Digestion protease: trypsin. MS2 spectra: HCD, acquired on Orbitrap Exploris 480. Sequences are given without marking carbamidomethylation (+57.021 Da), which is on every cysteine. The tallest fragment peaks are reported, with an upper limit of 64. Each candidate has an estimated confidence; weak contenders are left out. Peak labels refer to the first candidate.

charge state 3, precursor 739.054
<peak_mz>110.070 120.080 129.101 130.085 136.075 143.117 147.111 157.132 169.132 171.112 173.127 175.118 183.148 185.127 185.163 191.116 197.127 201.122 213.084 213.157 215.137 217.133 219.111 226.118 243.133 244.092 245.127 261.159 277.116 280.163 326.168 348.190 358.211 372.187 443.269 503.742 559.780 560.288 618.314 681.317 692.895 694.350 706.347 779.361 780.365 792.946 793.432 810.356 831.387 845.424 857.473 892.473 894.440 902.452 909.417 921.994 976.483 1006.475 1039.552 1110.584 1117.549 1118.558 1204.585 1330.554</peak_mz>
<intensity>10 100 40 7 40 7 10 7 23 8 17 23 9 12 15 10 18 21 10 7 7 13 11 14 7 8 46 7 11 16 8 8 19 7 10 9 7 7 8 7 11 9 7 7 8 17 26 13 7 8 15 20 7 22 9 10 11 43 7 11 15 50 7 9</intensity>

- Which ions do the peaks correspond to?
  175.118 [y1 +R], 681.317 [y5], 810.356 [y6 +E], 909.417 [y7 +V], 1006.475 [y8 +P], 503.742 [y8++], 171.112 [b2 +VA], 694.350 [b7], 892.473 [b9 +VV], 1039.552 [b10 +F], 1110.584 [b11 +A], 143.117 [a2], 326.168 [internal PVE], 110.070 [immonium H], 120.080 [immonium F]

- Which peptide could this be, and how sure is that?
  #1 VADASHLVVFAVPVEFTEER 0.99

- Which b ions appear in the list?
  b2, b7, b9, b10 and b11.

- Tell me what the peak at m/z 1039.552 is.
  m/z 1039.552 corresponds to b10, i.e. the first 10 residues (VADASHLVVF), charge 1+.

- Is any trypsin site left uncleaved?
  Missed sites: 0.

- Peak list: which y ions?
  y1, y5, y6, y7 and y8.